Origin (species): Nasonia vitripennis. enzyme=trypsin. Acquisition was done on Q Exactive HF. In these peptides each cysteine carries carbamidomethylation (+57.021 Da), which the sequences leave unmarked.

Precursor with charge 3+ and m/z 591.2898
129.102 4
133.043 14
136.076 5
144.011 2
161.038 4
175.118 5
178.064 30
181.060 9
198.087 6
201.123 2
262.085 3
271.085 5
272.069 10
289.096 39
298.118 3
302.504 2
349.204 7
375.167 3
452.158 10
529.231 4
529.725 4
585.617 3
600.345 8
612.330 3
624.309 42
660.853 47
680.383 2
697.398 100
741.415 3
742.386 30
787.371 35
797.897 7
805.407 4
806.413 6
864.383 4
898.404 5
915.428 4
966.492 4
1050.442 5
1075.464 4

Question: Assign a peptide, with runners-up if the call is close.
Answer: CQYPTRPGDPPLSQR 0.99

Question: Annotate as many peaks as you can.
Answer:
* 133.043 = a1+
* 136.076 = imm(Y)
* 175.118 = y1+
* 201.123 = int(LS)
* 271.085 = b2-H2O+
* 272.069 = b2-NH3+
* 289.096 = b2+
* 349.204 = y6++
* 452.158 = b3+
* 529.231 = b9-H2O++
* 529.725 = b9-NH3++
* 585.617 = precursor-NH3+++
* 600.345 = y5+
* 612.330 = y11++
* 624.309 = int(PTRPGD)
* 660.853 = y12++
* 697.398 = y6+
* 742.386 = y13++
* 797.897 = y14-NH3++
* 806.413 = y14++
* 966.492 = y9+
* 1075.464 = b9+

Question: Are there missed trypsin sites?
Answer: No site was missed.